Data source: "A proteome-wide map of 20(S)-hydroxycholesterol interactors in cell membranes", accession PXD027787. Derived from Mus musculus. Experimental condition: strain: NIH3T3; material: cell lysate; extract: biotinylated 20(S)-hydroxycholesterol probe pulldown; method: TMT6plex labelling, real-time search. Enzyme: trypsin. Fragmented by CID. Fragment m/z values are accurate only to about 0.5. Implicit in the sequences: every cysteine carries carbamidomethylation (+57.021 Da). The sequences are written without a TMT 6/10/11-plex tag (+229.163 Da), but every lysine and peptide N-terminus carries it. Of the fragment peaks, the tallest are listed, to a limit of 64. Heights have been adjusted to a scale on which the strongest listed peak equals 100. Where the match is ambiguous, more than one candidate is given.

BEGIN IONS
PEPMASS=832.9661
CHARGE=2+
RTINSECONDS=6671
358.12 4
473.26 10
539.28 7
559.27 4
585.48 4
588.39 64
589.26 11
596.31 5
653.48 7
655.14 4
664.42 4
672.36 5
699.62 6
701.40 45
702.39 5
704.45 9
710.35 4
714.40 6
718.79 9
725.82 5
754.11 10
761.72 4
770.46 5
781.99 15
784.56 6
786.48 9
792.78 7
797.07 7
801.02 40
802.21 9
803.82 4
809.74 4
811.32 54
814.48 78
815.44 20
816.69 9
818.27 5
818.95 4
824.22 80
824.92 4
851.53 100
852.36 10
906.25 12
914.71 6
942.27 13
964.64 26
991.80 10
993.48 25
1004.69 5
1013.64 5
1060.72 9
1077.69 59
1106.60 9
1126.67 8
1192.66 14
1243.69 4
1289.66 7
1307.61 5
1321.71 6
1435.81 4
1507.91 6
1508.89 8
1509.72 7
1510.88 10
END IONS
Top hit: NEDIIPTNYK
How sure: near certain, 99%
Elemental formula: C69[13C]8H123N15[15N]2O23
Calculated monoisotopic mass: 1663.9187 Da
Explained intensity: 60%
Taxon: Mus musculus
Observed mass: 1663.918 Da
Fragment ions:
473.26: b2
539.28: y2
588.39: b3
589.26: b3 isotope
653.48: y3
701.40: b4
702.39: b4 isotope
786.48: a5
814.48: b5
815.44: b5 isotope
824.22: p-H2O^2+
851.53: y5
852.36: y5 isotope
964.64: y6
1060.72: y7-NH3
1077.69: y7
1126.67: b8
1192.66: y8
1289.66: b9
1321.71: y9